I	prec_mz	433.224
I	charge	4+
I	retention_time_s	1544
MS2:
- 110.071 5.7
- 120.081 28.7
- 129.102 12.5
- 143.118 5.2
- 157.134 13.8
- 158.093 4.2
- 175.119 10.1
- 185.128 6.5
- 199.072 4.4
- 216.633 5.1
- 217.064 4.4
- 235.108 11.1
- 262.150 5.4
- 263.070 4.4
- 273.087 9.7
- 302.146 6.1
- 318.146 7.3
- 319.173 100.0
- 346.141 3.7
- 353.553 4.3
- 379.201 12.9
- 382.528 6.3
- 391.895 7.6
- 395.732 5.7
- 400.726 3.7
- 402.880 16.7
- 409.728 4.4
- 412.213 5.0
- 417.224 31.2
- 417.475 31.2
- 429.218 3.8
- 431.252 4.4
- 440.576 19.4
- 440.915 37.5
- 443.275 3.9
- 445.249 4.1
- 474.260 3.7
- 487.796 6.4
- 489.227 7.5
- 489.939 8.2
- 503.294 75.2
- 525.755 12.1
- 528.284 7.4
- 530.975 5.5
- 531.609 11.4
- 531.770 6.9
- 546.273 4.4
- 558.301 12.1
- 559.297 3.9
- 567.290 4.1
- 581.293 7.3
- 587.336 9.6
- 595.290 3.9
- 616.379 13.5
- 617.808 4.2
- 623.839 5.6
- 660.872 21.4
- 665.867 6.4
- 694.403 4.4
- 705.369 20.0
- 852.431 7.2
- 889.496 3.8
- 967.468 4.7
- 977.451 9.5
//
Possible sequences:
1. M[+15.9949]DFFDRTGKIAIGSR 99%
Mods: oxidation on M1
Calculated monoisotopic mass: 1728.8617 Da
Matched intensity: 60%
Cleavages seen: 11 of 14
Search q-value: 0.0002
From protein: Transcriptional regulator, MarR family with acetyltransferase activity (Amuc_0834, B2UQD2)
Residues: 1-15
Measured neutral mass: 1728.867 Da
Identified fragments: {"120.081": "Imm-F", "157.134": "IA-28 internal", "158.093": "y1-17", "175.119": "y1", "185.128": "IA internal", "199.072": "b2-64", "216.633": "y4^2+", "262.150": "y2", "263.070": "b2", "302.146": "y3-17", "319.173": "y3", "346.141": "b3-64", "353.553": "y10^3+", "391.895": "y11^3+", "417.224": "precursor-64^4+", "417.475": "precursor-64^4+ isotope", "440.915": "y12^3+", "443.275": "RTGK internal", "489.939": "y13^3+", "503.294": "y5", "528.284": "y14^3+", "587.336": "y11^2+", "616.379": "y6", "660.872": "y12^2+"}

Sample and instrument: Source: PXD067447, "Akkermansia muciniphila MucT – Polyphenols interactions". Sample source (organism): Akkermansia muciniphila ATCC BAA-835. The sample: strain: MucT (ATCC BAA-835); material: cells; medium: basal medium; treatment: vehicle control; time: 12 h. Proteolytic enzyme: trypsin. Fragmentation by HCD; spectra measured on Orbitrap Exploris 480.